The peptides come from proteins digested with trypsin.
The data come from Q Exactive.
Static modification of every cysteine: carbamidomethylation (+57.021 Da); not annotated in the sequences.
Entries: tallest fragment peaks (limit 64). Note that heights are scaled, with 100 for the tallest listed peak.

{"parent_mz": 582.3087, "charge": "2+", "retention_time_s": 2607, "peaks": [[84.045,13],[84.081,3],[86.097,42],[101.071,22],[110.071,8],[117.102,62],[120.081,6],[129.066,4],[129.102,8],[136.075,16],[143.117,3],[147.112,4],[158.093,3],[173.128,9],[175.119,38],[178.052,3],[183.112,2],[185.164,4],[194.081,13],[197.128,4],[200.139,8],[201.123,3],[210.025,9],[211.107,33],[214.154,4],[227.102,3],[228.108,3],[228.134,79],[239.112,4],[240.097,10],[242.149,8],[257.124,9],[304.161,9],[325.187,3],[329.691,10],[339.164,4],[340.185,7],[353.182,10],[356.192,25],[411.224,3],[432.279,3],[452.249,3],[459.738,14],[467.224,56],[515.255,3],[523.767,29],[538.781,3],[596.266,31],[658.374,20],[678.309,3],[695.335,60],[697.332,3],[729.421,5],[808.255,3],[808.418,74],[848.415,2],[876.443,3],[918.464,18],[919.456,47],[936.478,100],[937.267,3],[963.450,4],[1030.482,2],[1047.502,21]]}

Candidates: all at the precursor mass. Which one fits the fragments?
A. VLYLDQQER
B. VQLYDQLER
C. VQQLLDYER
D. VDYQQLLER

Candidate C.

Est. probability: 99%
Ion assignments: 936.48 is y7 | 228.13 is b2 | 808.42 is y6 | 695.34 is y5 | 467.22 is y3 | 919.46 is y7-NH3 | 86.10 is L/I immonium | 175.12 is y1 | 211.11 is b2-NH3 | 523.77 is y8-H2O²⁺ | 356.19 is b3 | 101.07 is Q immonium | 1047.50 is y8-NH3 | 918.46 is y7-H2O | 136.08 is Y immonium | 459.74 is y7-H2O²⁺ | 84.05 is E-H2O immonium | 257.12 is QQ internal | 304.16 is y2 | 200.14 is a2 | 242.15 is QL internal | 339.16 is b3-NH3 | 214.15 is QL-CO internal | 158.09 is y1-NH3 | 678.31 is y5-NH3 | 452.25 is b4-NH3